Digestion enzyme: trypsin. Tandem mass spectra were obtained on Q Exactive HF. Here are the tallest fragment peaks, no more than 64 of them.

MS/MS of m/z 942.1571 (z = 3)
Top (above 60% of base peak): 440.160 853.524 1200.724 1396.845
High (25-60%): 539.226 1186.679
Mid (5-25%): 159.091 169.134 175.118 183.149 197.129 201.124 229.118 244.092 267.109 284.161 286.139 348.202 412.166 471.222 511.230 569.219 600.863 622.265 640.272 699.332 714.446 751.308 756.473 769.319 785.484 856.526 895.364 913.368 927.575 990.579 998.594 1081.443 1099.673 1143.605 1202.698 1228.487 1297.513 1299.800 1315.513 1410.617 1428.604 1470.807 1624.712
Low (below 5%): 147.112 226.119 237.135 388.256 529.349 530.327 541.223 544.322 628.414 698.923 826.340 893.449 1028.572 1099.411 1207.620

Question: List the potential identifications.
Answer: [Acetyl]-MEHVTEGSWESLPVPLHPQVLGALR (prob. 0.99)

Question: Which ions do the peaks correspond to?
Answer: 175.118 -> y(1) | 529.349 -> y(5) | 628.414 -> y(6) | 756.473 -> y(7) | 853.524 -> y(8) | 990.579 -> y(9) | 1200.724 -> y(11) | 600.863 -> y(11)++ | 1299.800 -> y(12) | 1396.845 -> y(13) | 698.923 -> y(13)++ | 1028.572 -> y(19)++ | 1143.605 -> y(21)++ | 440.160 -> b(3) | 539.226 -> b(4) | 640.272 -> b(5) | 769.319 -> b(6) | 826.340 -> b(7) | 913.368 -> b(8) | 1228.487 -> b(10) | 1315.513 -> b(11) | 1428.604 -> b(12) | 1624.712 -> b(14) | 622.265 -> b(5)-H2O | 751.308 -> b(6)-H2O | 895.364 -> b(8)-H2O | 1081.443 -> b(9)-H2O | 541.223 -> b(9)-H2O++ | 1297.513 -> b(11)-H2O | 1410.617 -> b(12)-H2O | 412.166 -> a(3) | 511.230 -> a(4) | 169.134 -> int. PV-CO | 197.129 -> int. PV | 201.124 -> int. VT | 226.119 -> int. PQ | 237.135 -> int. HV | 267.109 -> int. EH | 348.202 -> int. PLH | 544.322 -> int. PVPLH | 159.091 -> imm. W